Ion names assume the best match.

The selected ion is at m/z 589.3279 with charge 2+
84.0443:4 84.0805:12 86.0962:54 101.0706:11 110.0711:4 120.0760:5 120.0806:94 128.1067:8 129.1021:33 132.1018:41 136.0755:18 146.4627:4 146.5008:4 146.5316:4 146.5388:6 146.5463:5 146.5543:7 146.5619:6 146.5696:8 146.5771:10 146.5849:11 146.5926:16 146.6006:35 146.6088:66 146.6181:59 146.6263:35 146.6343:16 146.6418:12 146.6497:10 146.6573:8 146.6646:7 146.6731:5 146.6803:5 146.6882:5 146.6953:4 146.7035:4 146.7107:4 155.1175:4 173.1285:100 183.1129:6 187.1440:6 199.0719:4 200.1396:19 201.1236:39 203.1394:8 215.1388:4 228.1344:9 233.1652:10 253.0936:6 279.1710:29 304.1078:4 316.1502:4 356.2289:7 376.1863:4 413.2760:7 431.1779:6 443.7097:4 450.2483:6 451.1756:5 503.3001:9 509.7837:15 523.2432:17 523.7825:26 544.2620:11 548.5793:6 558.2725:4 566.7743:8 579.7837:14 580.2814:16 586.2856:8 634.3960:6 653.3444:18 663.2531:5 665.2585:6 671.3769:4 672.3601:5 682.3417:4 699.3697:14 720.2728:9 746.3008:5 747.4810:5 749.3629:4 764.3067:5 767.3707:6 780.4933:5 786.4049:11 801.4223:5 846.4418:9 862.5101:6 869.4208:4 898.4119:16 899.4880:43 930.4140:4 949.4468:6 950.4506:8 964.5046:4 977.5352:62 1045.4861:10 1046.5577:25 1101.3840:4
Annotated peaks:
ion	m/z
y(1)	132.1018
y(2)	279.1710
y(5)	634.3960
y(6)	747.4810
y(7)	862.5101
y(8)	977.5352
b(2)	201.1236
b(3)	316.1502
b(4)	431.1779
b(5)	544.2620
b(6)	672.3601
b(7)	786.4049
b(8)	899.4880
b(8) 2+	450.2483
b(9)	1046.5577
b(9) 2+	523.7825
b(2)-H2O	183.1129
a(2)	173.1285
int. NL-CO	200.1396
int. NL	228.1344
int. LKN	356.2289
int. KNLF	503.3001
immonium K-NH3	84.0805
immonium L/I	86.0962
immonium F	120.0806
Match: TVDDLKNLFI [0.99]
PTMs: none; Share of listed intensity explained: 46%; Bonds covered: 8 of 9; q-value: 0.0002; Protein's organism: Homo sapiens; Order not fixed by the main ion series: T1-V2

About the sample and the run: The sample is from Homo sapiens. Digestion: none; peptides measured without protease treatment. How were the spectra acquired? On Orbitrap Fusion, using HCD.